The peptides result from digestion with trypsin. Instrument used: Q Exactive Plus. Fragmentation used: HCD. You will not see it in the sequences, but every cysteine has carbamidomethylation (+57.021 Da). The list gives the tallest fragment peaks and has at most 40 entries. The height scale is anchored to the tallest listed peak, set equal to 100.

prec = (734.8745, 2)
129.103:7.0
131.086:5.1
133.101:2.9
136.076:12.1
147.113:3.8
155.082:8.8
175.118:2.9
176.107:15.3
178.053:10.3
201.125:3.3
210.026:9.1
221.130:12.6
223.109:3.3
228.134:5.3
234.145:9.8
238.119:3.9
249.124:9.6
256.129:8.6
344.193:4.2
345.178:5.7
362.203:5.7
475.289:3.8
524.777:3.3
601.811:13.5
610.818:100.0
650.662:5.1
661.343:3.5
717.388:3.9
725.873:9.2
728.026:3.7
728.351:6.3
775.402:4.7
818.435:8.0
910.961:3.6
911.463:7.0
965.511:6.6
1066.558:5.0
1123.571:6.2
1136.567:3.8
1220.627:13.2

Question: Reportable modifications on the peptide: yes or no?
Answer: No, none.

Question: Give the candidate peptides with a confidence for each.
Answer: FTPGTFTNQIQSK
Assignment confidence: high
Alternative assignments: nothing close

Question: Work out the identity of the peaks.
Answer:
- 147.113: y1
- 234.145: y2
- 362.203: y3
- 475.289: y4
- 717.388: y6
- 818.435: y7
- 965.511: y8
- 1066.558: y9
- 1123.571: y10
- 1220.627: y11
- 610.818: y11(2+)
- 661.343: y12(2+)
- 249.124: b2
- 129.103: y1-H2O
- 344.193: y3-H2O
- 345.178: y3-NH3
- 524.777: y9-H2O(2+)
- 601.811: y11-H2O(2+)
- 221.130: a2
- 725.873: precursor-H2O(2+)
- 155.082: int PG
- 238.119: int TPG-H2O
- 256.129: int TPG